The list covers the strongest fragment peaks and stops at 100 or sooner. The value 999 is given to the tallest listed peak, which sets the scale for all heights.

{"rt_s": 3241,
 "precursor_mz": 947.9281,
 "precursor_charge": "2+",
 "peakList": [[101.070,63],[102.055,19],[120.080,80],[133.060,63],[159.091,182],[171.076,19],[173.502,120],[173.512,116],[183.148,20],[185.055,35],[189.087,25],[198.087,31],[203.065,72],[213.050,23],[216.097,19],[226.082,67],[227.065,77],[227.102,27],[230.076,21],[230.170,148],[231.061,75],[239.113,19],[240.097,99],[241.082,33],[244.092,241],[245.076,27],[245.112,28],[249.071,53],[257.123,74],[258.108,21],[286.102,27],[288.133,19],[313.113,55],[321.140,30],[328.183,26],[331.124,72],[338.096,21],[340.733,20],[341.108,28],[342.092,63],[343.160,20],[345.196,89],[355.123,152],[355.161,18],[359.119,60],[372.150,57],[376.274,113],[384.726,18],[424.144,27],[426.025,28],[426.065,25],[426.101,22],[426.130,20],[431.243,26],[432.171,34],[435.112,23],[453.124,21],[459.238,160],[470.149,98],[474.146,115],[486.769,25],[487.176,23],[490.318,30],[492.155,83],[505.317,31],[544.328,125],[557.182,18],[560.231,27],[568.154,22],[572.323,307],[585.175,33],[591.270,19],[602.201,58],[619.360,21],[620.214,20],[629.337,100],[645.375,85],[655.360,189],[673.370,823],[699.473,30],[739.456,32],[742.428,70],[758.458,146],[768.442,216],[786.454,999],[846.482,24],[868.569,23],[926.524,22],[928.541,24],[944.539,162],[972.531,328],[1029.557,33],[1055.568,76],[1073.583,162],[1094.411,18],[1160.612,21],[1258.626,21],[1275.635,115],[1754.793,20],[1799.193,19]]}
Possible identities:
1) [+229.1629]-DNLTLWTSDQQDDD (secure)
Source protein: 14-3-3 protein gamma (YWHAG, P61981) | Location: 228-241 | Species: Homo sapiens | Termini: one end was not made by the enzyme
Ion assignments:
  786.454 b5
  673.370 b4
  972.531 b6
  572.323 b3
  244.092 internal-DQ
  768.442 b5-18
  655.360 b4-18
  159.091 imm. W
  944.539 a6
  1073.583 b7
  459.238 b2
  230.170 tag ion
  758.458 a5
  544.328 a3
  1275.635 b9
  474.146 y4-18
  345.196 b1
  645.375 a4
  492.155 y4
  1055.568 b7-18
  231.061 y2-18
  257.123 internal-QQ
  331.124 internal-SDQ
  203.065 internal-SD
  101.070 imm. Q
  359.119 internal-QDD
  602.201 y5-18
  372.150 internal-DQQ
  313.113 internal-SDQ-18
  249.071 y2
  185.055 internal-SD-18
  432.171 internal-TSDQ
  431.243 a2
  189.087 internal-TS
  487.176 internal-DQQD
  1160.612 b8
  620.214 y5
  216.097 internal-DQ-28
  171.076 internal-TS-18
  288.133 internal-WT

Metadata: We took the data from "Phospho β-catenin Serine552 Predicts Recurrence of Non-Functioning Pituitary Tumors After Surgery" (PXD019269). Organism of origin: Homo sapiens. The sample: material: pituitary tumour tissue; clinical group: non-functioning pituitary tumour; extract: TiO2 phosphopeptide enrichment; tmt channels: non-invasive/non-recurrent (126), invasive (127, 129), recurrent (130); fraction: bRPLC fraction 12. Protein digestion was performed with trypsin. Mass spectrometer LTQ Orbitrap, fragmentation HCD.